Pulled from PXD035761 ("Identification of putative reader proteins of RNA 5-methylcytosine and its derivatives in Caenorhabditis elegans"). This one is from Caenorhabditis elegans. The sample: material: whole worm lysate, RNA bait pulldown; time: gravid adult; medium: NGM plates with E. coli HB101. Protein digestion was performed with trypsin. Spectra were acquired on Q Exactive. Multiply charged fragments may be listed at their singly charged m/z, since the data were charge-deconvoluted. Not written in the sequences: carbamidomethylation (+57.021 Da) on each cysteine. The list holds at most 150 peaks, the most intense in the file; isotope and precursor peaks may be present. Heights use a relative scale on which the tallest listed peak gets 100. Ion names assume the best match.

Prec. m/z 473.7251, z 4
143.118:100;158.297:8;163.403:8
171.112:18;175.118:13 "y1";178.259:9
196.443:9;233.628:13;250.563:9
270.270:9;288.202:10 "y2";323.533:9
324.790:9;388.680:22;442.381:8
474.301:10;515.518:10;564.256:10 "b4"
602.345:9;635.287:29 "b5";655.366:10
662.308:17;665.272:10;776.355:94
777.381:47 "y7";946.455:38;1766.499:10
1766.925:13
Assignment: MRFEALDDHGTAEMLR
Reliability: probable
Mods: none
Formula: C79H126N24O26S2
Monoisotopic mass: 1890.8717 Da
Precursor mass error: -0.2 ppm
Share of listed intensity explained: 19%
Backbone bonds with an ion: 5 of 15
Organism: Caenorhabditis elegans
Residues the ladder does not order: M1-E4, L6-H9, G10-M14